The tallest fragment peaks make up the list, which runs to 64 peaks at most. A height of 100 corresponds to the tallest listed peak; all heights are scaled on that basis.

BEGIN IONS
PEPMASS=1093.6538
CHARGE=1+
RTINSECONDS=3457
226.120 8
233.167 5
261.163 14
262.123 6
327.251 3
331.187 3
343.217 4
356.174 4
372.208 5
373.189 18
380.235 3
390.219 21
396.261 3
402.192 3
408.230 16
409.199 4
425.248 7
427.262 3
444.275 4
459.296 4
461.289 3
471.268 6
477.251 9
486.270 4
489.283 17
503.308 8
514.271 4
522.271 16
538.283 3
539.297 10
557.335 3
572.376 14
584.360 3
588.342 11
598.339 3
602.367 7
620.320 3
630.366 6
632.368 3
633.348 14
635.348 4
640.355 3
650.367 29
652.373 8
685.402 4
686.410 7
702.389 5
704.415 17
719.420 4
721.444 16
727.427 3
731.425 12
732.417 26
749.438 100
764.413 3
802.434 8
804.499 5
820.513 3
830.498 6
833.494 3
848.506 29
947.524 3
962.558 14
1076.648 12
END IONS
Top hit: FLFNKVVNL - very high
Chemical formula: C54H84N12O12
Theoretical neutral mass: 1092.6332 Da
Error: +12.2 ppm
Intensity explained: 63%
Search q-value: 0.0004
Taxon: Homo sapiens
Precursor neutral mass: 1092.647 Da
Ions assigned: {"y4": 444.275, "y5": 572.376, "y6": 686.410, "y7": 833.494, "b2": 261.163, "b3": 408.230, "b4": 522.271, "b5": 650.367, "b6": 749.438, "b7": 848.506, "b8": 962.558, "y4-NH3": 427.262, "b5-H2O": 632.368, "b5-NH3": 633.348, "b6-H2O": 731.425, "b6-NH3": 732.417, "b7-H2O": 830.498, "a2": 233.167, "a3": 380.235, "a6": 721.444, "a7": 820.513, "internal-FN": 262.123, "internal-FNK": 390.219, "internal-FNKV": 489.283}

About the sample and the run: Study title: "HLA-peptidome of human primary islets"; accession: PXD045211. The sample was taken from Homo sapiens. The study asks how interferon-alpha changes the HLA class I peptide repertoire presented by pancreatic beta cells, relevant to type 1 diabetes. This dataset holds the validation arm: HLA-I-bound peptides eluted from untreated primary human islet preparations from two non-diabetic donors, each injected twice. Sample details: material: pancreatic islets; clinical group: non-diabetic donor; treatment: none (untreated); extract: HLA class I-bound peptides (W6/32 immunoprecipitation). Protease digestion: not performed. The data come from timsTOF SCP.